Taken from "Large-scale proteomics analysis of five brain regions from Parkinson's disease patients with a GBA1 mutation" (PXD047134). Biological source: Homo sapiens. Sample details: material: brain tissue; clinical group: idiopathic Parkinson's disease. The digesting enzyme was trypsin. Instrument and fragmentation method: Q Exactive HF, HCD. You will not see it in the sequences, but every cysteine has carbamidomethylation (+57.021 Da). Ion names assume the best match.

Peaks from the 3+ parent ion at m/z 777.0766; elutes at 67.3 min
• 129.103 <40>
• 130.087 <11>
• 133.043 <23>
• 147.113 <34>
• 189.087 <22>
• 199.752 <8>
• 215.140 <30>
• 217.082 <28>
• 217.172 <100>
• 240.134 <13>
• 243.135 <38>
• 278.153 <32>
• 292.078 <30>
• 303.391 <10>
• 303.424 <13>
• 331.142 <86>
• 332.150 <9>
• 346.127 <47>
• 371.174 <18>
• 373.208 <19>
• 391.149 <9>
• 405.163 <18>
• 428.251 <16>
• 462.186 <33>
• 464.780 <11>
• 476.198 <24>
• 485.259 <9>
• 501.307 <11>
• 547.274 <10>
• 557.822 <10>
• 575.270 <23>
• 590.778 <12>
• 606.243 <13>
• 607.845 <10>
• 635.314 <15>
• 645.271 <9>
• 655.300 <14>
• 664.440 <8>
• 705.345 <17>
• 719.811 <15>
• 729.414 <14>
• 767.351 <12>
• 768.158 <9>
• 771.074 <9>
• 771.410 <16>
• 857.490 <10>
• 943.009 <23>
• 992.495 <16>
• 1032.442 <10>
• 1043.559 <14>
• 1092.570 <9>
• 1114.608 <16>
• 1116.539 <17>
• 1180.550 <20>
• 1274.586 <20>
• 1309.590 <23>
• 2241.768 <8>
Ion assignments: y1 147.113 | y3 373.208 | y4 501.307 | y6 729.414 | y8²⁺ 464.780 | y9 1043.559 | y10 1114.608 | y17²⁺ 943.009 | b2 217.082 | b3 346.127 | b10 1116.539 | y1-H2O 129.103 | y1-NH3 130.087 | b12-NH3²⁺ 635.314 | a2 189.087 | p-H2O³⁺ 771.074 | p-NH3³⁺ 771.410 | internal-AKVE 428.251
Candidates, best first:
  SEEVATKEELVADAKVEKPEK	0.99
PTMs: none; Molecular formula: C100H169N25O38; Precursor error: +0.8 ppm; Share of listed intensity explained: 32%; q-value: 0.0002; Protein match: Neurofilament medium polypeptide (NEFM, P07197); Protein positions: 592-612; Taxon: Homo sapiens; Neutral mass: 2328.208 Da